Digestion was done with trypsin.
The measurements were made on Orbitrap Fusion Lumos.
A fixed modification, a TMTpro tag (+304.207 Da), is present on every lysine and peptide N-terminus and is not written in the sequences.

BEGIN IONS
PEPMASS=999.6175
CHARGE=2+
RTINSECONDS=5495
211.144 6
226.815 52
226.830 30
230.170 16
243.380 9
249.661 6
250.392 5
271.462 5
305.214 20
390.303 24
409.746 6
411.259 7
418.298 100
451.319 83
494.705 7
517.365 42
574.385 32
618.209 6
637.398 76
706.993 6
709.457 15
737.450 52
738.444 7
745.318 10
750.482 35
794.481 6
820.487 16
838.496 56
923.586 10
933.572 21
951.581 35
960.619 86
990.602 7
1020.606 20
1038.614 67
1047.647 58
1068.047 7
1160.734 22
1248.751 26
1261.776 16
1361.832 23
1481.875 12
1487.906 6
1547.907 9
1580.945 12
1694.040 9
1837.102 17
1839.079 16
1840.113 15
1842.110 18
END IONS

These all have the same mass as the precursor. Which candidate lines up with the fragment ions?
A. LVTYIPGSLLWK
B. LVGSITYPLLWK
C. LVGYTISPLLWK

LVGYTISPLLWK, option C. Matched b and y ions per candidate: 10 for A, 13 for B and 19 for C.

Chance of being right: 0.99
Matched peaks: {"int(PL)": 211.144, "cleaved tag": 305.214, "a1": 390.303, "int(ISPL)": 411.259, "b1": 418.298, "y1": 451.319, "b2": 517.365, "b3": 574.385, "y2": 637.398, "a4": 709.457, "b4": 737.450, "y3": 750.482, "b5-H2O": 820.487, "b5": 838.496, "a6": 923.586, "b6-H2O": 933.572, "b6": 951.581, "y5": 960.619, "parent-H2O^2": 990.602, "b7-H2O": 1020.606, "b7": 1038.614, "y6": 1047.647, "y7": 1160.734, "b9": 1248.751, "y8": 1261.776, "b10": 1361.832, "y10": 1481.875, "b11": 1547.907, "y11": 1580.945}